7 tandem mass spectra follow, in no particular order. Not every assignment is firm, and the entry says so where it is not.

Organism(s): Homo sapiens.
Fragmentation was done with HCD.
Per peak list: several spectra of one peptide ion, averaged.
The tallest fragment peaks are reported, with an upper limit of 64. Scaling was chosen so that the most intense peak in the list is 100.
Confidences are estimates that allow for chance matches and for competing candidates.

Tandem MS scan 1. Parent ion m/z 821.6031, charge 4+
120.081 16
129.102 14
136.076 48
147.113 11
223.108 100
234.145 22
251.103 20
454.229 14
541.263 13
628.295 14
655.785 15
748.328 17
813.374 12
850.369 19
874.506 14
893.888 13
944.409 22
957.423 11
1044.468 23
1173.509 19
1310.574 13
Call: SYSRGHYESGSGQTSGFGQHESGSGQSSGYSK
Posterior probability: 0.90
Bonds covered: 15 of 31
Marked peaks:
120.081 16 immonium F
129.102 14 y1-H2O
136.076 48 immonium Y
147.113 11 y1
223.108 100 a2
234.145 22 y2
251.103 20 b2
454.229 14 y4
541.263 13 y5
628.295 14 y6
655.785 15 y13^2
748.328 17 y15^2
813.374 12 y8
850.369 19 y17^2
874.506 14 unknown
893.888 13 y18^2
944.409 22 y19^2
957.423 11 y10
1044.468 23 y11
1173.509 19 y12
1310.574 13 y13

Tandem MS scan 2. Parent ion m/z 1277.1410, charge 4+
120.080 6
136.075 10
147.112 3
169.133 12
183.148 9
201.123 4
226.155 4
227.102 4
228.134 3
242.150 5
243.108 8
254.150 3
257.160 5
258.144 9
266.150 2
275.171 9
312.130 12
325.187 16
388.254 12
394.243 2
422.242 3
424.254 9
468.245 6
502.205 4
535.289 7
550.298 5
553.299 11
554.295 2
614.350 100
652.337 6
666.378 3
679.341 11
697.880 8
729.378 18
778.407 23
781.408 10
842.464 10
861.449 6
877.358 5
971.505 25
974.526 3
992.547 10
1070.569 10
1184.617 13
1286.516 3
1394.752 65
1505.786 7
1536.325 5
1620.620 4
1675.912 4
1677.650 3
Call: SGFAGSM(ox)FGSVALGPVC(cam)PTVC(cam)PPGGIHQVTVNESLLAPLNVELDPEIQK
Posterior probability: 0.60
Marked peaks:
120.080 6 immonium F
136.075 10 unknown
147.112 3 y1
169.133 12 unknown
183.148 9 unknown
201.123 4 int(TV)
226.155 4 unknown
227.102 4 int(PE)
228.134 3 int(QV)
242.150 5 int(IQ)
243.108 8 unknown
254.150 3 int(GPV)
257.160 5 y2-H2O
258.144 9 y2-NH3
266.150 2 unknown
275.171 9 y2
312.130 12 unknown
325.187 16 int(PLN)
388.254 12 y3
394.243 2 unknown
422.242 3 int(PPGGI)
424.254 9 int(PLNV)
468.245 6 int(PEIQ)
502.205 4 unknown
535.289 7 unknown
550.298 5 unknown
553.299 11 int(PLNVE)
554.295 2 int(PLNVE) 13C
614.350 100 y5
652.337 6 unknown
666.378 3 int(PLNVEL)
679.341 11 unknown
697.880 8 y12^2
729.378 18 y6
778.407 23 unknown
781.408 10 unknown
842.464 10 y7
861.449 6 unknown
877.358 5 unknown
971.505 25 y8
974.526 3 unknown
992.547 10 unknown
1070.569 10 y9
1184.617 13 y10
1286.516 3 unknown
1394.752 65 y12
1505.786 7 unknown
1536.325 5 unknown
1620.620 4 unknown
1675.912 4 unknown
1677.650 3 unknown

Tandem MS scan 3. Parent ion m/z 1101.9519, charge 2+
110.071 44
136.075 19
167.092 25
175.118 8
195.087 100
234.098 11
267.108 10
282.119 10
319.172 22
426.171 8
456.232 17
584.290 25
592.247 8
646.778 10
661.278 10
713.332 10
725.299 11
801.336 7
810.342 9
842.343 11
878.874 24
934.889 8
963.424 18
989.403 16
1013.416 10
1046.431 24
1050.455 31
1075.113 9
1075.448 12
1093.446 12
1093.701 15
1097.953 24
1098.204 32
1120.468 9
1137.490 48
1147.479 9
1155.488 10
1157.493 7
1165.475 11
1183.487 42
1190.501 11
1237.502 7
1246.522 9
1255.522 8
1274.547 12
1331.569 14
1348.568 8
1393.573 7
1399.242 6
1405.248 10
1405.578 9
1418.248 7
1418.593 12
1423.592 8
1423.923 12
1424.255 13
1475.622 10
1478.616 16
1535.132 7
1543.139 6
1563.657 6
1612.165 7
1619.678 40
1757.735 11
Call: GC(cam)TQHGSGSGHSSSYEQHGSR
Posterior probability: 0.99
Bonds covered: 13 of 20
Marked peaks:
110.071 44 immonium H
136.075 19 immonium Y
167.092 25 unknown
175.118 8 y1
195.087 100 unknown
234.098 11 unknown
267.108 10 unknown
282.119 10 int(HGS)
319.172 22 y3
426.171 8 unknown
456.232 17 y4
584.290 25 y5
592.247 8 unknown
646.778 10 unknown
661.278 10 unknown
713.332 10 y6
725.299 11 unknown
801.336 7 unknown
810.342 9 unknown
842.343 11 unknown
878.874 24 y17^2
934.889 8 unknown
963.424 18 y8
989.403 16 unknown
1013.416 10 unknown
1046.431 24 unknown
1050.455 31 y9
1075.113 9 unknown
1075.448 12 unknown
1093.446 12 parent-NH3^2
1093.701 15 unknown
1097.953 24 unknown
1098.204 32 unknown
1120.468 9 y10-NH3
1137.490 48 y10
1147.479 9 unknown
1155.488 10 unknown
1157.493 7 unknown
1165.475 11 unknown
1183.487 42 unknown
1190.501 11 unknown
1237.502 7 unknown
1246.522 9 unknown
1255.522 8 unknown
1274.547 12 y11
1331.569 14 y12
1348.568 8 unknown
1393.573 7 unknown
1399.242 6 unknown
1405.248 10 unknown
1405.578 9 unknown
1418.248 7 unknown
1418.593 12 y13
1423.592 8 unknown
1423.923 12 unknown
1424.255 13 unknown
1475.622 10 y14
1478.616 16 unknown
1535.132 7 unknown
1543.139 6 unknown
1563.657 6 unknown
1612.165 7 unknown
1619.678 40 unknown
1757.735 11 unknown

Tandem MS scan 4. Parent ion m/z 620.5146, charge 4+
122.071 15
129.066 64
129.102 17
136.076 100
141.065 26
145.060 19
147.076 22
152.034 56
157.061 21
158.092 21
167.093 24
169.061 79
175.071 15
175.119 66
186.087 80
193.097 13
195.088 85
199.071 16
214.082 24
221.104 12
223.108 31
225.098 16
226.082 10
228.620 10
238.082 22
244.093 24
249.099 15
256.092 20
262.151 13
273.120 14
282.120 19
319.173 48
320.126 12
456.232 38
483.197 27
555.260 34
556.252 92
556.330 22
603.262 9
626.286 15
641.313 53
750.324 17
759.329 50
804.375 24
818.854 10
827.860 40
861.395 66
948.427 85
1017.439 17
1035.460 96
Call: GQSSSYSQHGSGSGHSSGYGQHGSR
Posterior probability: 0.99
Bonds covered: 13 of 24
Marked peaks:
122.071 15 unknown
129.066 64 unknown
129.102 17 unknown
136.076 100 immonium Y
141.065 26 unknown
145.060 19 int(GS)
147.076 22 int(SS-CO)
152.034 56 unknown
157.061 21 int(SS-H2O)
158.092 21 a2
167.093 24 int(HG-CO)
169.061 79 b2-NH3
175.071 15 int(SS)
175.119 66 y1
186.087 80 b2
193.097 13 unknown
195.088 85 int(HG)
199.071 16 unknown
214.082 24 unknown
221.104 12 unknown
223.108 31 unknown
225.098 16 int(HS)
226.082 10 unknown
228.620 10 y4^2
238.082 22 unknown
244.093 24 unknown
249.099 15 unknown
256.092 20 b3-NH3
262.151 13 y2
273.120 14 b3
282.120 19 int(HGS)
319.173 48 y3
320.126 12 unknown
456.232 38 y4
483.197 27 unknown
555.260 34 unknown
556.252 92 unknown
556.330 22 unknown
603.262 9 unknown
626.286 15 unknown
641.313 53 y6
750.324 17 y16-H2O^2
759.329 50 y16^2
804.375 24 y7
818.854 10 y17-H2O^2
827.860 40 y17^2
861.395 66 y8
948.427 85 y9
1017.439 17 unknown
1035.460 96 y10

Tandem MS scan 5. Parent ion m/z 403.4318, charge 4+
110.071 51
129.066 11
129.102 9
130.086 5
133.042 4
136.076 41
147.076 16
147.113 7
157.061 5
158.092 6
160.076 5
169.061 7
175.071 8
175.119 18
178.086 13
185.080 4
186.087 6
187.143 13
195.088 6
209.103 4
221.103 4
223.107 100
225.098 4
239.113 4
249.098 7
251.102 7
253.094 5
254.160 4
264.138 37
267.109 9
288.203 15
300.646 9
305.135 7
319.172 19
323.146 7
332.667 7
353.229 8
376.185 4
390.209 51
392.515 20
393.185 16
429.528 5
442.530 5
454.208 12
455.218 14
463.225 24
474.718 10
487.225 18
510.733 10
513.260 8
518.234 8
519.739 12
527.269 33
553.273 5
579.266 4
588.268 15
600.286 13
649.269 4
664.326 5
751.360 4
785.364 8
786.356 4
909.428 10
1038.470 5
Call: SYGQHESASHHASGR
Posterior probability: 0.99
Bonds covered: 10 of 14
Marked peaks:
110.071 51 immonium H
129.066 11 unknown
129.102 9 unknown
130.086 5 unknown
133.042 4 unknown
136.076 41 immonium Y
147.076 16 unknown
147.113 7 unknown
157.061 5 unknown
158.092 6 y1-NH3
160.076 5 unknown
169.061 7 unknown
175.071 8 unknown
175.119 18 y1
178.086 13 unknown
185.080 4 unknown
186.087 6 int(GQ)
187.143 13 unknown
195.088 6 unknown
209.103 4 int(HA)
221.103 4 unknown
223.107 100 a2
225.098 4 int(SH)
239.113 4 int(HE-CO)
249.098 7 int(HE-H2O)
251.102 7 b2
253.094 5 unknown
254.160 4 unknown
264.138 37 y5^2
267.109 9 int(HE)
288.203 15 unknown
300.646 9 unknown
305.135 7 unknown
319.172 19 y3
323.146 7 int(GQH)
332.667 7 y6^2
353.229 8 unknown
376.185 4 y7^2
390.209 51 y4
392.515 20 y11^3
393.185 16 unknown
429.528 5 unknown
442.530 5 unknown
454.208 12 y13^3
455.218 14 y9^2
463.225 24 unknown
474.718 10 unknown
487.225 18 unknown
510.733 10 y10-H2O^2
513.260 8 unknown
518.234 8 unknown
519.739 12 y10^2
527.269 33 y5
553.273 5 unknown
579.266 4 y11-H2O^2
588.268 15 y11^2
600.286 13 unknown
649.269 4 unknown
664.326 5 y6
751.360 4 y7
785.364 8 unknown
786.356 4 unknown
909.428 10 y9
1038.470 5 y10

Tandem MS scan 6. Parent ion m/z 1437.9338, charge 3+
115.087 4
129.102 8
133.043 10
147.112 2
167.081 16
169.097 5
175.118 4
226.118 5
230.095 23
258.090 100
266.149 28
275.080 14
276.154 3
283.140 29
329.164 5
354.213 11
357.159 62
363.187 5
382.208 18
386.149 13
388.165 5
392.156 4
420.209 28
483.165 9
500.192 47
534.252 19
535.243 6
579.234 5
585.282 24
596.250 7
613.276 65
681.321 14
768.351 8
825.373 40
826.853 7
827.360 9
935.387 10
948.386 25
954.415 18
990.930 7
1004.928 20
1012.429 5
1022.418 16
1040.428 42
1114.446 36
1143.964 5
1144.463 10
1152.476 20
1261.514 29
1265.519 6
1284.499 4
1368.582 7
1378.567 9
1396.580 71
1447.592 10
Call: PC(cam)VPPSC(cam)HSC(cam)TLPGAC(cam)NIPANVSNC(cam)NWFC(cam)EGSFNGSEK
Posterior probability: 0.99
Bonds covered: 19 of 37
Marked peaks:
115.087 4 unknown
129.102 8 y1-H2O
133.043 10 immonium C(cam)
147.112 2 y1
167.081 16 unknown
169.097 5 int(PA)
175.118 4 unknown
226.118 5 int(PGA)
230.095 23 a2
258.090 100 b2
266.149 28 unknown
275.080 14 int(C(cam)N)
276.154 3 y2
283.140 29 int(PAN)
329.164 5 a3
354.213 11 unknown
357.159 62 b3
363.187 5 y3
382.208 18 int(PANV)
386.149 13 int(PGAC(cam))
388.165 5 int(C(cam)NI)
392.156 4 unknown
420.209 28 y4
483.165 9 unknown
500.192 47 int(PGAC(cam)N)
534.252 19 y5
535.243 6 unknown
579.234 5 int(PPSC(cam)H)
585.282 24 unknown
596.250 7 unknown
613.276 65 int(PGAC(cam)NI)
681.321 14 y6
768.351 8 y7
825.373 40 y8
826.853 7 unknown
827.360 9 unknown
935.387 10 b8
948.386 25 b17^2
954.415 18 y9
990.930 7 unknown
1004.928 20 b18^2
1012.429 5 unknown
1022.418 16 b9
1040.428 42 unknown
1114.446 36 y10
1143.964 5 y20-NH3^2
1144.463 10 y20-NH3^2 13C
1152.476 20 y20^2
1261.514 29 y11
1265.519 6 unknown
1284.499 4 unknown
1368.582 7 a12
1378.567 9 b12-H2O
1396.580 71 b12
1447.592 10 y12

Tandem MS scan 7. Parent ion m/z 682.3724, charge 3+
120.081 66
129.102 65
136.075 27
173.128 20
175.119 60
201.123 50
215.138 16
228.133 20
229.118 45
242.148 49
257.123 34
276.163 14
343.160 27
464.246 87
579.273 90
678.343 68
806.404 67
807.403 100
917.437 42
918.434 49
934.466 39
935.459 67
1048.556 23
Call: VLQTKWELLQQVDTSTR
Posterior probability: 0.90
Bonds covered: 7 of 16
Marked peaks:
120.081 66 unknown
129.102 65 unknown
136.075 27 unknown
173.128 20 unknown
175.119 60 y1
201.123 50 unknown
215.138 16 unknown
228.133 20 int(QV)
229.118 45 unknown
242.148 49 int(LQ)
257.123 34 int(QQ)
276.163 14 y2
343.160 27 int(QVD)
464.246 87 y4
579.273 90 y5
678.343 68 y6
806.404 67 y7
807.403 100 unknown
917.437 42 y8-NH3
918.434 49 y8-NH3 13C
934.466 39 y8
935.459 67 unknown
1048.556 23 unknown